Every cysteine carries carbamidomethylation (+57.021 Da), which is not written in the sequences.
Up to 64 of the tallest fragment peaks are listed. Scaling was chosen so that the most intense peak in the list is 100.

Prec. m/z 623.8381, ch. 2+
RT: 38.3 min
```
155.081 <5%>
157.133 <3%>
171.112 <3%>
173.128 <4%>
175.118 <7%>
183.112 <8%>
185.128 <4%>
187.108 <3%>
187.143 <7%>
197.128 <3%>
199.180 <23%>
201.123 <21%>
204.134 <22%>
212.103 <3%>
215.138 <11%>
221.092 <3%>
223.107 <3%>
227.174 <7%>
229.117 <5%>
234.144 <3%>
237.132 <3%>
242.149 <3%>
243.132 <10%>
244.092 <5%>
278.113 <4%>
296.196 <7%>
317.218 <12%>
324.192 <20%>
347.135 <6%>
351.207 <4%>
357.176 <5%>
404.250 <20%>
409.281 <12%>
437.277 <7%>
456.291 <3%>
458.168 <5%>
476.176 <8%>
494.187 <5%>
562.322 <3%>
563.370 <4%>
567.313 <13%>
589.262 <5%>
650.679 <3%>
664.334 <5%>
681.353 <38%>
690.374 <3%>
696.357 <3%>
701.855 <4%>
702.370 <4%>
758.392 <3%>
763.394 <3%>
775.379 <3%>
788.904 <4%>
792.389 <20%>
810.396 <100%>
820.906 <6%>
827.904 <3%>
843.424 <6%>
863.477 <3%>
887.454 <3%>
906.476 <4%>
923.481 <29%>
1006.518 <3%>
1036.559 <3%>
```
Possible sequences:
  [Gln->pyro-Glu]-QVLIENYSLGK | 0.99
Molecular formula: C57H91N13O18
Monoisotopic mass: 1245.6605 Da
Mass error: +0.9 ppm
Bond coverage: 8 of 10
Peak identities: 810.396 is y7, 681.353 is y6, 923.481 is y8, 199.180 is internal-LI-CO, 204.134 is y2, 201.123 is internal-SL, 324.192 is b3, 792.389 is y7-H2O, 404.250 is y4, 567.313 is y5, 317.218 is y3, 409.281 is a4, 215.138 is internal-IE-CO, 243.132 is internal-IE, 183.112 is a2, 296.196 is a3, 227.174 is internal-LI, 437.277 is b4, 843.424 is b7, 494.187 is internal-ENYS, 244.092 is internal-EN, 357.176 is internal-IEN, 664.334 is y6-NH3, 173.128 is internal-SL-CO, 278.113 is internal-NY, 187.108 is y2-NH3, 1036.559 is y9, 171.112 is internal-LG

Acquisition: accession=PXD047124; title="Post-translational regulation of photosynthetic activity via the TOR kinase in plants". The sample was sourced from Nicotiana benthamiana. Agroinfiltrated leaves; biotin-labelled proteins enriched on streptavidin beads, or GFP-fusions immunoprecipitated with anti-GFP nanobody beads; on-bead or S-trap trypsin digestion; C18 nanoLC, Q Exactive Plus positive mode, top-10 DDA. The sample: material: leaf. The enzyme used for digestion was trypsin. Fragmentation method: HCD.